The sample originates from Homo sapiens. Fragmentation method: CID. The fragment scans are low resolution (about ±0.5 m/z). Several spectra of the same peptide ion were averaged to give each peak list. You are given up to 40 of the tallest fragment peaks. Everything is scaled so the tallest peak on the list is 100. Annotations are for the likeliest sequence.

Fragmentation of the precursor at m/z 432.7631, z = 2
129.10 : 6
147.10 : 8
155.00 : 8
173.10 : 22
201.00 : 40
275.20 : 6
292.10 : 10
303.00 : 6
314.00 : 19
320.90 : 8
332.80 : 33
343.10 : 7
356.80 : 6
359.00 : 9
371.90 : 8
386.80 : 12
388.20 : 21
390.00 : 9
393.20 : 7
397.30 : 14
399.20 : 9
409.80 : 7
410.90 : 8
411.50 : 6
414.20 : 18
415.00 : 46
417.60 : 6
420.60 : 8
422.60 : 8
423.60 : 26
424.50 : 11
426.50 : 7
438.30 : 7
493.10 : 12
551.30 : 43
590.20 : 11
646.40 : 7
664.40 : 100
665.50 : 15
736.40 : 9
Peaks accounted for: 147.10 -> y1 +K; 275.20 -> y2 +K; 438.30 -> y3 +Y; 551.30 -> y4 +L; 664.40 -> y5 +L; 332.80 -> y5++; 397.30 -> y6++ +E; 201.00 -> b2 +AE; 314.00 -> b3 +L; 590.20 -> b5 +LY; 129.10 -> y1-H2O; 646.40 -> y5-H2O; 388.20 -> y6-H2O++; 173.10 -> a2; 399.20 -> a4; 423.60 -> p-H2O++; 665.50 -> y5 M+1
Putative peptide: AELLYKK - very strong, 99%
Modified residues: none
Chemical formula: C41H69N9O11
Intensity explained: 62%
Protein match: Histidine--tRNA ligase, cytoplasmic (HARS1, P12081)
Protein's organism: Homo sapiens